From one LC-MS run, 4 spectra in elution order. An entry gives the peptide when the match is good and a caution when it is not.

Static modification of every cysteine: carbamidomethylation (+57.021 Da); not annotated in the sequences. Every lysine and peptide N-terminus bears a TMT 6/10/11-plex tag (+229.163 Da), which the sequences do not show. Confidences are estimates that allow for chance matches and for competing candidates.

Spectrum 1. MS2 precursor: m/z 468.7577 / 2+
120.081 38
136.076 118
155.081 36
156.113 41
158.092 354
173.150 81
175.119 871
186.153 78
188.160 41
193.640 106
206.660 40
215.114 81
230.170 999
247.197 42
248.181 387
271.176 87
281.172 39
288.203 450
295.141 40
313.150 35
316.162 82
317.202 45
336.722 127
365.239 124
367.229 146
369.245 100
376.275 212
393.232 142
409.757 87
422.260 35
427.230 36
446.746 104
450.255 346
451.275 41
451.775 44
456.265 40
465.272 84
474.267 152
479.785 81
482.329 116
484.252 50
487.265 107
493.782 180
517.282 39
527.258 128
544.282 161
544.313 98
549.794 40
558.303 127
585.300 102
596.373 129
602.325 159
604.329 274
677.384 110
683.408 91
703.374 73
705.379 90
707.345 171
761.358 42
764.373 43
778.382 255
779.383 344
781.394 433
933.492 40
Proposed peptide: YGPGTGR
Posterior probability: 75%
What each peak is: 136.076 = imm. Y | 158.092 = y1-NH3 | 175.119 = y1 | 215.114 = y2-NH3 | 230.170 = whole tag | 313.150 = GPGT internal | 316.162 = y3-NH3 | 365.239 = a1 | 393.232 = b1 | 422.260 = a2 | 450.255 = b2 | 487.265 = y5 | 527.258 = y6-NH3 | 544.282 = y6 | 604.329 = b4 | 677.384 = a5 | 705.379 = b5

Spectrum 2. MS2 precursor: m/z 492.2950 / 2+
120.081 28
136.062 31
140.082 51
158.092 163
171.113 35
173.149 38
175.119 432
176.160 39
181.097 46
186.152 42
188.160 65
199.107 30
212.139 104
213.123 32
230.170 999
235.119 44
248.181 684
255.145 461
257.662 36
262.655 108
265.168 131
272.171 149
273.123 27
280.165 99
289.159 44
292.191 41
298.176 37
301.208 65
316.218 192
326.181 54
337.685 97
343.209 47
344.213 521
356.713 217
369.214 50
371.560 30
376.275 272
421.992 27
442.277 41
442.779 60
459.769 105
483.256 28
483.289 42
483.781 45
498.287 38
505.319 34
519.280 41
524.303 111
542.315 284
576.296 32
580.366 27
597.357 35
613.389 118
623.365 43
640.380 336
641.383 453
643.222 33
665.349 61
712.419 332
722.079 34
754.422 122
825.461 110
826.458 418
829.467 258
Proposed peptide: NPTVAPR
Posterior probability: 65%
What each peak is: 158.092 = y1-NH3 | 171.113 = VA internal | 175.119 = y1 | 181.097 = PT-H2O internal | 199.107 = PT internal | 230.170 = whole tag | 255.145 = y2-NH3 | 272.171 = y2 | 280.165 = PTV-H2O internal | 298.176 = PTV internal | 316.218 = a1 | 326.181 = y3-NH3 | 343.209 = y3 | 344.213 = b1 | 369.214 = PTVA internal | 442.277 = y4 | 483.289 = prec-H2O^2 | 483.781 = prec-NH3^2 | 524.303 = b3-H2O | 542.315 = b3 | 613.389 = a4 | 640.380 = y6 | 641.383 = b4 | 712.419 = b5

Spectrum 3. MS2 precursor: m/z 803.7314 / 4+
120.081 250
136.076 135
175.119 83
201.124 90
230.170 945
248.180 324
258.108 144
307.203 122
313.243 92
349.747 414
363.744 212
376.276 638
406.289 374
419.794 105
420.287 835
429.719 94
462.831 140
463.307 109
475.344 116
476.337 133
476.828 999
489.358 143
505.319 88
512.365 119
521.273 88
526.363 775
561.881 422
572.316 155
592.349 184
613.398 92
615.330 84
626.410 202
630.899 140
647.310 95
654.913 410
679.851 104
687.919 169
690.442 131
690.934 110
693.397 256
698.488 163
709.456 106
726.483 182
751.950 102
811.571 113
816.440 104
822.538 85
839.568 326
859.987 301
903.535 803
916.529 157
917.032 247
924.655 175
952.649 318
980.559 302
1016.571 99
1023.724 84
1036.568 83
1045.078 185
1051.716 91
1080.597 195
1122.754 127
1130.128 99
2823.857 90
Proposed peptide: unidentified

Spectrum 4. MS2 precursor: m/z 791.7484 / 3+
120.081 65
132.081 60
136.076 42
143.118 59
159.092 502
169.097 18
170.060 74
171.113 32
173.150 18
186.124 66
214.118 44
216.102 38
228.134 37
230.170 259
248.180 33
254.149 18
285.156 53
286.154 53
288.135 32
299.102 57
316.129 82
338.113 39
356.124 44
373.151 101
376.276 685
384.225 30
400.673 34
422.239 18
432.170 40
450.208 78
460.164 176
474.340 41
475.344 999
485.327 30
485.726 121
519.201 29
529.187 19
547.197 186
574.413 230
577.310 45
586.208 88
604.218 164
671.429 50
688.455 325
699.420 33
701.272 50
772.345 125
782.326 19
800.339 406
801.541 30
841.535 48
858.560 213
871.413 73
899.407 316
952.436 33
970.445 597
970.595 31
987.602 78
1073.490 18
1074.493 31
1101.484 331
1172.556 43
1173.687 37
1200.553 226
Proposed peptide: no peptide assigned

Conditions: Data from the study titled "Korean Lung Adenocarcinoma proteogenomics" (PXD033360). Derived from Homo sapiens. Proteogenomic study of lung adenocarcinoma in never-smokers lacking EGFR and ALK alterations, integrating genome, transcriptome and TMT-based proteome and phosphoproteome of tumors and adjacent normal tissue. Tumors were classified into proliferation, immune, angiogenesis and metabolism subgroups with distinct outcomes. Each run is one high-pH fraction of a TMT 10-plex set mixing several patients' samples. Sample conditions: material: lung tissue; clinical group: never-smoker lung adenocarcinoma without EGFR or ALK alteration; extract: tryptic peptides, high-pH reversed-phase fraction, global proteome; fraction: 10. The digesting enzyme was trypsin. The instrument was Q Exactive, and the fragmentation method was HCD.